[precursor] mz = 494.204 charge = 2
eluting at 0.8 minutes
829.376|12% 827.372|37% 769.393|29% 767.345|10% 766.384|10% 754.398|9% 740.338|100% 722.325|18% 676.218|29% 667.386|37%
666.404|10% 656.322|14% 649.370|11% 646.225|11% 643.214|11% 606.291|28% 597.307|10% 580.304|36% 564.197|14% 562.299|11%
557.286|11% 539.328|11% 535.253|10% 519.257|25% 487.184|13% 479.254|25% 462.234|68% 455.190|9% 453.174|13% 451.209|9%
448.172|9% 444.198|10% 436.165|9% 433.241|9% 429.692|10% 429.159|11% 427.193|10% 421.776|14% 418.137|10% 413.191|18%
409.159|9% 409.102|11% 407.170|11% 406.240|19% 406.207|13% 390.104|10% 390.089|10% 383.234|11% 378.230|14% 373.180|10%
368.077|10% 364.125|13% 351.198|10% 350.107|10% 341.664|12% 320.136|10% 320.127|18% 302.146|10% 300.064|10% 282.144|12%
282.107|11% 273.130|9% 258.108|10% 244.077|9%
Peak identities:
351.198 → y3 +GFK
479.254 → y4 +Q
580.304 → y5 +T
740.338 → y6 +C(cam)
827.372 → y7 +S
462.234 → y4-NH3
562.299 → y5-H2O
282.144 → y5-NH3++
722.325 → y6-H2O
390.089 → b3-H2O
676.218 → b6-H2O
Possible peptides:
1) C(cam)SC(cam)TQGFK 98%
PTMs: carbamidomethylation on C1 and carbamidomethylation on C3 | Theoretical neutral mass: 986.3950 Da | Backbone bonds with an ion: 5 of 7 | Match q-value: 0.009 | Order taken from the database: G6-K8

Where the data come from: The sample was digested using trypsin. Spectrometer: timsTOF Pro.